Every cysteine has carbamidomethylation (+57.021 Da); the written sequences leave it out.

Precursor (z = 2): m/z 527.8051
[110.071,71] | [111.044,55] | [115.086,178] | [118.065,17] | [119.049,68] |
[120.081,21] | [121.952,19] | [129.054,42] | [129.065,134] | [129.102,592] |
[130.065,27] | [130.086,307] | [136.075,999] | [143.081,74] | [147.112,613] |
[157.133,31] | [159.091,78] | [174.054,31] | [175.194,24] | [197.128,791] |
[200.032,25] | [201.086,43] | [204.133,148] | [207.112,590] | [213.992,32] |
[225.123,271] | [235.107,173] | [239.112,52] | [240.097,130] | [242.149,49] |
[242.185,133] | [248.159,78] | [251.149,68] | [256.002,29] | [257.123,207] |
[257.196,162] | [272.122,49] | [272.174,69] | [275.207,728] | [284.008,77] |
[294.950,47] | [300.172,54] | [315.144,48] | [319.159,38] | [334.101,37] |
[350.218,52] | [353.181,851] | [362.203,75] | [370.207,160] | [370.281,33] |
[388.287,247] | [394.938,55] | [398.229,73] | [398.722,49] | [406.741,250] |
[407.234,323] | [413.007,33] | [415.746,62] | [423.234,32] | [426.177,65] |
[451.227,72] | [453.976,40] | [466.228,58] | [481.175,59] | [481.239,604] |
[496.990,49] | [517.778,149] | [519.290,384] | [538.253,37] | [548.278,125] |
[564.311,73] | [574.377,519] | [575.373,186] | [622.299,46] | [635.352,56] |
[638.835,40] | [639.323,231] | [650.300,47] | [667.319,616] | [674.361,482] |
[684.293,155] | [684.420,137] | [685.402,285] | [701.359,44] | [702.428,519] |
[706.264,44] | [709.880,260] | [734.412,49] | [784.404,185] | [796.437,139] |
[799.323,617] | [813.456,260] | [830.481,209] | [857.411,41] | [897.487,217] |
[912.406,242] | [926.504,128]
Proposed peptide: [-17.0265]-QIQQWIKK (confidence 0.99)
Theoretical neutral mass: 1053.5971 Da | Source protein: Translation initiation factor IF-3, mitochondrial (MTIF3, Q9H2K0) | Residues: 178-185 | Organism: Homo sapiens | Precursor neutral mass: 1053.596 Da
Peak identities: 353.18 b3 | 197.13 a2 | 275.21 y2 | 667.32 b5 | 147.11 y1 | 481.24 b4 | 129.10 y1-H2O | 207.11 b2-H2O | 702.43 y5 | 519.29 precursor-NH3 2+ | 407.23 y6-NH3 2+ | 130.09 y1-NH3 | 685.40 y5-NH3 | 225.12 b2 | 813.46 y6-NH3 | 388.29 y3 | 639.32 a5 | 830.48 y6 | 257.12 internal QQ | 257.20 y2-H2O | 370.21 internal IQQ | 242.19 internal IK | 159.09 imm. W | 272.17 internal WI-CO | 415.75 y6 2+ | 300.17 internal WI | 242.15 internal IQ | 315.14 internal QW | 370.28 y3-H2O

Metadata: The sample material stems from Homo sapiens. Proteins were cut into peptides with trypsin. Fragmentation technique: HCD.